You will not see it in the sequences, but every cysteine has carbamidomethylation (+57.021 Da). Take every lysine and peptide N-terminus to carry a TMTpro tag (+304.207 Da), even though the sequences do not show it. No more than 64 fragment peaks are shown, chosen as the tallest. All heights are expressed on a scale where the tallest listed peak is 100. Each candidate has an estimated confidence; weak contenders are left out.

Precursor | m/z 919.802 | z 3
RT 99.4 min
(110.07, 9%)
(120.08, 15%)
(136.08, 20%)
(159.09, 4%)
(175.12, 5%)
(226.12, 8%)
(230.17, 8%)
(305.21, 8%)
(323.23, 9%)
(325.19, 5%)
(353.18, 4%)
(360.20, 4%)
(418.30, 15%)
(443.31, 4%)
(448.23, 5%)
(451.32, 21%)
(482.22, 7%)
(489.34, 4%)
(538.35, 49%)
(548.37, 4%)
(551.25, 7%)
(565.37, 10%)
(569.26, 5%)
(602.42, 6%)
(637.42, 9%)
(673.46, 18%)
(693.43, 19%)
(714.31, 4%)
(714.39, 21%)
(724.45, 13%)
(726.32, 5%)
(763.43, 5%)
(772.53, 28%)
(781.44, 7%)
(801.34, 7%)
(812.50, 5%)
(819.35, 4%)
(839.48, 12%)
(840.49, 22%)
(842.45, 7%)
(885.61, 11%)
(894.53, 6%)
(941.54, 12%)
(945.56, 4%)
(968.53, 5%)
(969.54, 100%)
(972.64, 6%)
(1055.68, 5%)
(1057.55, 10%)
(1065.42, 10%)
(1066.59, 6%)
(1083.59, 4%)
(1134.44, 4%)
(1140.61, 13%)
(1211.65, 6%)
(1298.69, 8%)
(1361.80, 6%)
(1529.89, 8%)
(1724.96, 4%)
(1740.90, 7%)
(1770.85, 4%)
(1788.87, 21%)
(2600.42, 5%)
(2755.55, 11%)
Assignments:
| m/z | ion |
|---|---|
| 451.32 | y1 +K |
| 538.35 | y2 +S |
| 637.42 | y3 +V |
| 724.45 | y4 +S |
| 839.48 | y5 +D |
| 1057.55 | y7 +SM |
| 1788.87 | y14 |
| 418.30 | b1 +L |
| 565.37 | b2 +F |
| 693.43 | b3 +Q |
| 840.49 | b4 +F |
| 969.54 | b5 +E |
| 1066.59 | b6 +P |
| 1770.85 | b13-NH3 |
| 812.50 | a4 |
| 941.54 | a5 |
| 353.18 | internal PPGT |
| 482.22 | internal PPGTE |
| 569.26 | internal PPGTES |
| 120.08 | F immonium |
| 136.08 | Y immonium |
| 305.21 | whole tag |
Rank 1: LFQFEPPGTESYSMDSVSK
Confidence: 99%
Calculated monoisotopic mass: 2756.3864 Da; Cleavages seen: 12 of 18; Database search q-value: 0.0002; Species: Rattus norvegicus

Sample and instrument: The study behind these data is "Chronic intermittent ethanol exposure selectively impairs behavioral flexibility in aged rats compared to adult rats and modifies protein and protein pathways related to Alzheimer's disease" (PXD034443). The origin of the sample is Rattus norvegicus. Sample details: material: hippocampus; time: young adult (8 weeks old at start); tmt mix: ethanol gavage and water gavage rats; fraction: 8. Digestion enzyme: trypsin. Spectra were acquired on Q Exactive HF.